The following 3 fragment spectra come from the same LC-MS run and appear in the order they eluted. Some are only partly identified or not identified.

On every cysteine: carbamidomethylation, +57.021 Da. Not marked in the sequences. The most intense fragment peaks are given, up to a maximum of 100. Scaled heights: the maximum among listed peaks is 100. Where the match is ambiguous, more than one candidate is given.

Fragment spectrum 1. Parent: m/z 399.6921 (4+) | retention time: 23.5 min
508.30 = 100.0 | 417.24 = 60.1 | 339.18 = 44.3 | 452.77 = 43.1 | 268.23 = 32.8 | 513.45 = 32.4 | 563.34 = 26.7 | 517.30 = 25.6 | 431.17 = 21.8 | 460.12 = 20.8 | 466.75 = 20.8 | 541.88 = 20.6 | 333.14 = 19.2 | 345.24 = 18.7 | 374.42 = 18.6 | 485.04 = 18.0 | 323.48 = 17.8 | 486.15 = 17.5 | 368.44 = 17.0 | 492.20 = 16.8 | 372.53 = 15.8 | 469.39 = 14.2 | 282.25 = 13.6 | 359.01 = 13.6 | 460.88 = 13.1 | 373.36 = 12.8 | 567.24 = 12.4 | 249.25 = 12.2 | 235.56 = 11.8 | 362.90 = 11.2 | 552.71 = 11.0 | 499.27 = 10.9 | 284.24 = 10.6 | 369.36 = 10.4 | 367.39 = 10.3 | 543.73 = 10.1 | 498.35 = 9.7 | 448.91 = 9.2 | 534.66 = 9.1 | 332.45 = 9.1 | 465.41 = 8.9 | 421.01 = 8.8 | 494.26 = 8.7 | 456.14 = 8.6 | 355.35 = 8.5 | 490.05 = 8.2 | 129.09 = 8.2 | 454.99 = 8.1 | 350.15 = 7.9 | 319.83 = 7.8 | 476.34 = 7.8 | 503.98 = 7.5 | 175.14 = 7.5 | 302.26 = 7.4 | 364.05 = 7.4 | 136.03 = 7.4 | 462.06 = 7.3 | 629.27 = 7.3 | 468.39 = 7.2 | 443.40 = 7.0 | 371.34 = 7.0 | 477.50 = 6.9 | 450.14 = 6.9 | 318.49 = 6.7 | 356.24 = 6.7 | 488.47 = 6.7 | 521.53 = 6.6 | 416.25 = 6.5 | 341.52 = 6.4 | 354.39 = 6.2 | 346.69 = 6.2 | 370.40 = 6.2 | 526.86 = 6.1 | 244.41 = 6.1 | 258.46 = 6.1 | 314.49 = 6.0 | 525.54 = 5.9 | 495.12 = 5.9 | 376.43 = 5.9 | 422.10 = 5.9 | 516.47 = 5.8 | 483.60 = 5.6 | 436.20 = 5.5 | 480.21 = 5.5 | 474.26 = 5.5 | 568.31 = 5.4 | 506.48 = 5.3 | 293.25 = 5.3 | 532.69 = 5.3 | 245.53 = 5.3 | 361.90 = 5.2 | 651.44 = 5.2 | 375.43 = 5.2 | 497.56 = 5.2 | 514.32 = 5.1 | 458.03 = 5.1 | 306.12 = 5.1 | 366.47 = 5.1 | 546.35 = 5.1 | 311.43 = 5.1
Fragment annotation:
mz,ion
136.03,imm(Y)
175.14,y1
368.44,b7++
431.17,y7++
466.75,y8++
492.20,b4
498.35,y4
508.30,y9-H2O++
517.30,y9++
552.71,y10++
563.34,b5
Possible peptides:
1) SKYLATAS(fo)TM(ox)DHAR [uncertain]
2) SKYLAT(fo)ASTM(ox)DHAR [uncertain]
3) SKYLATAST(fo)M(ox)DHAR [outside chance]
These differ only in where the modification sits.

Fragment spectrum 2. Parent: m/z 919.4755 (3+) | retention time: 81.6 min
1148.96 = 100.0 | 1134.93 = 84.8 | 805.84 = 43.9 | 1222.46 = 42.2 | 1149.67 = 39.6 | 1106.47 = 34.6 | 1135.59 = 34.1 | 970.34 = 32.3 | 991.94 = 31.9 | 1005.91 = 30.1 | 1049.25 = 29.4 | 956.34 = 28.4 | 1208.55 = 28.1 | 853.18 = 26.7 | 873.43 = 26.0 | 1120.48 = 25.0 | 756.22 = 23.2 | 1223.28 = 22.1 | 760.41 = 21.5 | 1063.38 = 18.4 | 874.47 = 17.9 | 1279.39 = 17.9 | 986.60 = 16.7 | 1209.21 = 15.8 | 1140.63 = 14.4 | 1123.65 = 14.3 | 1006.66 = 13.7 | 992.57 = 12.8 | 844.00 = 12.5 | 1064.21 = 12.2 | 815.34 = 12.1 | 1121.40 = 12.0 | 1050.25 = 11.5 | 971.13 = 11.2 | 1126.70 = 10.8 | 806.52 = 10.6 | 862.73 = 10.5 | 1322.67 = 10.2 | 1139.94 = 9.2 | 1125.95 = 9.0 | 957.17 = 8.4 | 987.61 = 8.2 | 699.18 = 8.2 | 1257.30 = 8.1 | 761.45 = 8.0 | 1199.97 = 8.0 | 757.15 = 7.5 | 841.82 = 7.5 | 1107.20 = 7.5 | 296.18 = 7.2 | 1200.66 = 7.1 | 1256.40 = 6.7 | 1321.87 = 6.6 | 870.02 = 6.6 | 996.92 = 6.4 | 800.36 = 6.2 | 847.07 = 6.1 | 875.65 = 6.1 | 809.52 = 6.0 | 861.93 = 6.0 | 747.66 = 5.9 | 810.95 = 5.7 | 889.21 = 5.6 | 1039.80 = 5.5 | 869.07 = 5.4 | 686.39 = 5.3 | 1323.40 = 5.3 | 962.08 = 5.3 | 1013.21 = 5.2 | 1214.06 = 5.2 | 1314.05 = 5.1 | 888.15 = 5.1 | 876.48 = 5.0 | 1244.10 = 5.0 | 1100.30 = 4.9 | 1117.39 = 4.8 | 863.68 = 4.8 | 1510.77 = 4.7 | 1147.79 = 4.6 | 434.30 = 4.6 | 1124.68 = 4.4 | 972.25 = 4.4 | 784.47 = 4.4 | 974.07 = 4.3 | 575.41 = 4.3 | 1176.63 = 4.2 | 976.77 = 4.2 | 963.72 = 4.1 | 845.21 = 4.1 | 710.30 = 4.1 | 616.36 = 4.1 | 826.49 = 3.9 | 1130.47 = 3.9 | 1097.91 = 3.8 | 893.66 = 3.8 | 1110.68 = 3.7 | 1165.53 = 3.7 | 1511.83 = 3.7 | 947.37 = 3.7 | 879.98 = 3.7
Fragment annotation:
mz,ion
296.18,b3-H2O
575.41,y5
686.39,y6-NH3
699.18,y12++
756.22,y13++
760.41,y7
761.45,y7 isotope
800.36,b8-H2O
805.84,y14++
815.34,y22+++
853.18,y15-H2O++ or y23+++
861.93,y15++
873.43,y8
874.47,y8 isotope
947.37,b9
970.34,y17++
986.60,y9
987.61,y9 isotope
1005.91,y18++
1063.38,y19++
1120.48,y20++
1123.65,y10
1124.68,y10 isotope
1148.96,y21++
1222.46,y22++
1510.77,y13
1511.83,y13 isotope
Possible peptides:
1) ISLFGNDAT(fo)SIVNCLHILGQTLDAR [uncertain]
2) ISLFGNDATS(fo)IVNCLHILGQTLDAR [outside chance]
These differ only in where the modification sits.

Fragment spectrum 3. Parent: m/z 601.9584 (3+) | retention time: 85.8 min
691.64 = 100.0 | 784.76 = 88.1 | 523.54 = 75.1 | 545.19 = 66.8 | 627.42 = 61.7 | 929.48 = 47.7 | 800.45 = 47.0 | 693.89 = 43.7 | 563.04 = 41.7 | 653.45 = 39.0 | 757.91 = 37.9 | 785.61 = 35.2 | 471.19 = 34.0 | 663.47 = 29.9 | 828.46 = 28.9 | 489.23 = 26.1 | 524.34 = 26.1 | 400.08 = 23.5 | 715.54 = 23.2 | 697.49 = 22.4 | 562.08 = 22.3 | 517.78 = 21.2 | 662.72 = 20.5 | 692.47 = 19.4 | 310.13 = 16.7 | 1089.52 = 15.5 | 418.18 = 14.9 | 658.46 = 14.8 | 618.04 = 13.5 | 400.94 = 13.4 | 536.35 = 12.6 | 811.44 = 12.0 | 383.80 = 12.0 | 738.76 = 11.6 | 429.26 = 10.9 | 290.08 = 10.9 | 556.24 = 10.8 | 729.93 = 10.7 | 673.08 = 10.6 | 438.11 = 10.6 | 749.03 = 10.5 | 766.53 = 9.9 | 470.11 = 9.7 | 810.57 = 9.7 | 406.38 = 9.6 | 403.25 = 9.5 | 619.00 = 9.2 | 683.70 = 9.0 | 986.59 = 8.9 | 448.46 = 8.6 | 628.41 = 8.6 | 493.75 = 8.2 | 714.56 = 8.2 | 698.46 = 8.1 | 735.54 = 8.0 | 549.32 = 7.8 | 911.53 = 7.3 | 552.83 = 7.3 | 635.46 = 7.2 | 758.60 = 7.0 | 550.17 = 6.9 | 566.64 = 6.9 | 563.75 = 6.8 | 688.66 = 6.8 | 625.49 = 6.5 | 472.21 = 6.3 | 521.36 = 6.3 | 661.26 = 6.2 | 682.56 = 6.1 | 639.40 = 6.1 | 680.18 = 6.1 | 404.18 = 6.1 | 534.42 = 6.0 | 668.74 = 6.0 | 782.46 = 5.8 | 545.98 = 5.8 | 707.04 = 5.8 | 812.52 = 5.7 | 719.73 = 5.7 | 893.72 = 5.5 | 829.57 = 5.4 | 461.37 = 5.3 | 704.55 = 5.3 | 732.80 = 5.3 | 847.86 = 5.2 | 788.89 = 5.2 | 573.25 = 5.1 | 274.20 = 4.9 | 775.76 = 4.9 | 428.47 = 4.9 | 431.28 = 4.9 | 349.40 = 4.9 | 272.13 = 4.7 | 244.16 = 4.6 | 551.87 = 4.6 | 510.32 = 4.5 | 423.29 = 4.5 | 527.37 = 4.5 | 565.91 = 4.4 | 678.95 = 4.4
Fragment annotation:
mz,ion
272.13,b2-H2O
290.08,b2
310.13,y2
418.18,b3
423.29,y3
429.26,b7-H2O++
471.19,b4-H2O
489.23,b4
493.75,b8-H2O++
524.34,y4
545.19,y8++
635.46,y5-H2O
653.45,y5
658.46,y10++
691.64,b11++
693.89,y11++
697.49,b6-H2O
698.46,b6-H2O isotope
715.54,b6
749.03,y12-H2O++
757.91,y12++
782.46,y6-H2O
800.45,y6
929.48,y7
1089.52,y8
Possible peptides:
1) (fo)-NFQAILCEFETLYK [favoured]

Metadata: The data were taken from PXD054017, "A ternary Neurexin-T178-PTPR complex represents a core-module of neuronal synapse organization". The study's record names Mus musculus and Rattus norvegicus. Conditions of this sample: material: brain membrane fraction; treatment: affinity purification with anti-GBRG2; method: Orbitrap Elite, CID top10. Enzyme: trypsin. Expect fragment mass errors of up to 0.5 m/z.